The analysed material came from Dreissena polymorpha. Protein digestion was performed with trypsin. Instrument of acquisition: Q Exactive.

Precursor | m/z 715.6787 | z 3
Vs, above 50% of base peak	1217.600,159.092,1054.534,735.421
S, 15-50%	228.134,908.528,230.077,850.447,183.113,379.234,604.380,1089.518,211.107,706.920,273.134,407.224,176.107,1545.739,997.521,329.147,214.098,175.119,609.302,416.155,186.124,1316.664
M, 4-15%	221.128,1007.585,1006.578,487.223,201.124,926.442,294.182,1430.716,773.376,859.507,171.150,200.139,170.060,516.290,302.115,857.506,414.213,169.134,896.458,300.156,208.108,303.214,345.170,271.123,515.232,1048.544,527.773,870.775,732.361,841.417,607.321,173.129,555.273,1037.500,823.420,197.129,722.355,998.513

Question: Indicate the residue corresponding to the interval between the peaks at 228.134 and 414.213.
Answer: For a gap of 186.079, the match is tryptophan (W), with residue mass 186.079.

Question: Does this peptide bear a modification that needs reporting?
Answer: The answer is no.

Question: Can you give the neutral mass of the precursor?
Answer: In daltons, 2144.014, from (m/z − 1.00728) × 3.

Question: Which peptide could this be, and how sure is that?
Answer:
  INWWDNVYGFDMSTIRK, probability 0.99

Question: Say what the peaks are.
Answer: y2 303.214 | y5 604.380 | y6 735.421 | y7 850.447 | y8 997.521 | y9 1054.534 | y9++ 527.773 | y10 1217.600 | y10++ 609.302 | y11 1316.664 | y12 1430.716 | y13 1545.739 | y13++ 773.376 | b2 228.134 | b3 414.213 | y5-NH3++ 294.182 | y9-NH3 1037.500 | b2-NH3 211.107 | a2 200.139 | internal-DN 230.077 | internal-WD 302.115 | internal-DNV 329.147 | internal-WDN 416.155 | imm(W) 159.092

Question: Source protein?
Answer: type I protein arginine methyltransferase (DPMN_001207, A0A9D4MKI6), residues 192 to 208.

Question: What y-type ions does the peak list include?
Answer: y2, y5, y6, y7, y8, y9, y10, y11, y12 and y13.

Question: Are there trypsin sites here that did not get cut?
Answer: The sequence shows 1: after R16.